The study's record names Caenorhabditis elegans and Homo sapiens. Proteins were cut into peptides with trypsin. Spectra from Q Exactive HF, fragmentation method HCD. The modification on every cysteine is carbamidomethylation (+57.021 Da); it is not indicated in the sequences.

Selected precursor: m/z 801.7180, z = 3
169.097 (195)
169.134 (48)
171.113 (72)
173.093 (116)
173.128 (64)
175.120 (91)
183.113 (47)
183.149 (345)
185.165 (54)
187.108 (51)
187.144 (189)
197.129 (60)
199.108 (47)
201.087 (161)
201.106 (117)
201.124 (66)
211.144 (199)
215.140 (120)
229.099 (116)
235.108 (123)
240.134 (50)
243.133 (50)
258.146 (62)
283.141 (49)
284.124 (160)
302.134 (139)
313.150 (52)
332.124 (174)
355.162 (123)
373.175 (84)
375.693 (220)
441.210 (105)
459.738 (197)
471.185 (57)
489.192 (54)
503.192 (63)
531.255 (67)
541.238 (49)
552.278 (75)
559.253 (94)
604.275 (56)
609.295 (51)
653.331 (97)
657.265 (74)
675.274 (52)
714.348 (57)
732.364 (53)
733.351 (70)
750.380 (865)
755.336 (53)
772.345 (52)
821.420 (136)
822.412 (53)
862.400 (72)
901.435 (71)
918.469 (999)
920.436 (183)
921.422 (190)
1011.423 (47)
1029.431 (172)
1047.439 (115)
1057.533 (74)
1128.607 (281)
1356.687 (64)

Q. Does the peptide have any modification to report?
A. No modifications to list.

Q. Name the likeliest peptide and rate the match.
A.
#1 AETAWGSGDATPMPLPAPTNQYK, very high, 99%

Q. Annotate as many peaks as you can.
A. int(PA) (169.10), int(TP-CO) (171.11), a2 (173.09), int(PL-CO) (183.15), int(TP) (199.11), b2 (201.09), int(PM-CO) (201.11), int(PL) (211.14), int(PM) (229.10), b3-H2O (284.12), b3 (302.13), int(PTN) (313.15), b4-H2O (355.16), b4 (373.18), y6²⁺ (375.69), int(PTNQ) (441.21), y8²⁺ (459.74), a5 (531.26), b5-H2O (541.24), y4 (552.28), b5 (559.25), int(PTNQY) (604.28), y5 (653.33), y6-H2O (732.36), y6-NH3 (733.35), y6 (750.38), y7 (821.42), y15²⁺ (822.41), y8-NH3 (901.44), y8 (918.47), b11-H2O (1029.43), b11 (1047.44), y10 (1128.61), y12 (1356.69)

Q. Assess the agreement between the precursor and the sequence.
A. The calculated m/z comes out at 801.7144, for an error of +4.5 ppm.

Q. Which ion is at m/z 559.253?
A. You are looking at b5 at m/z 559.253, which corresponds to the first 5 residues (AETAW), charge 1+.

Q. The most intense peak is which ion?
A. The peak at m/z 918.469 is the ion y8, which here means the last 8 residues (PAPTNQYK), charge 1+.

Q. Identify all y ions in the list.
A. y4, y5, y6, y7, y8, y10, y12 and y15.